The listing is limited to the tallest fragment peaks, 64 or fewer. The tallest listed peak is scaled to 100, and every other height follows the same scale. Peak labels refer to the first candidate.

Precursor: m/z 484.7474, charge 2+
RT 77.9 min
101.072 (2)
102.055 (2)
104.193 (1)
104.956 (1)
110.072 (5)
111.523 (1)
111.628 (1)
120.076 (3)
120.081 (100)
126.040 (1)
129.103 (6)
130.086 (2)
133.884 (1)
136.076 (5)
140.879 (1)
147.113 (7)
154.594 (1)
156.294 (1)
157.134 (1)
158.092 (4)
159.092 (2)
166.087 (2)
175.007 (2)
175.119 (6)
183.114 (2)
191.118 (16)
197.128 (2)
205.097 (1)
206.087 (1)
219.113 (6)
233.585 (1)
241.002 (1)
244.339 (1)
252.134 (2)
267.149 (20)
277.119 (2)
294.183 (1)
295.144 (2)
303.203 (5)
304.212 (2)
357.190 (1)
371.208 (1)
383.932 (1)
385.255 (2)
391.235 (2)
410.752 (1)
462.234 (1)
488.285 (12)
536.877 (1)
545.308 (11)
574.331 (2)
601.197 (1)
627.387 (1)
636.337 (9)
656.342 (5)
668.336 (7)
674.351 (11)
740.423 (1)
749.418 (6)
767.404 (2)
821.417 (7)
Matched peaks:
147.11  y1 +K
294.18  y2 +F
391.24  y3 +P
488.29  y4 +P
545.31  y5 +G
674.35  y6 +E
821.42  y7 +F
295.14  b2 +FF
129.10  y1-H2O
130.09  y1-NH3
656.34  y6-H2O
267.15  a2
252.13  internal-GPP
277.12  internal-FE
102.06  imm(E)
120.08  imm(F)
Top hit: FFEGPPFK
How sure: 99%
Error: -0.1 ppm | Protein: WD repeat-containing protein 1 (WDR1, O75083) | Protein's organism: Homo sapiens | Measured neutral mass: 967.480 Da | Specificity: one end was not made by the enzyme

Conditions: The origin of the sample is Homo sapiens. Experimental condition: material: brain microvessels; extract: tryptic peptides (FASP). Proteins were cut into peptides with trypsin. Which instrument and fragmentation? Q Exactive HF and HCD.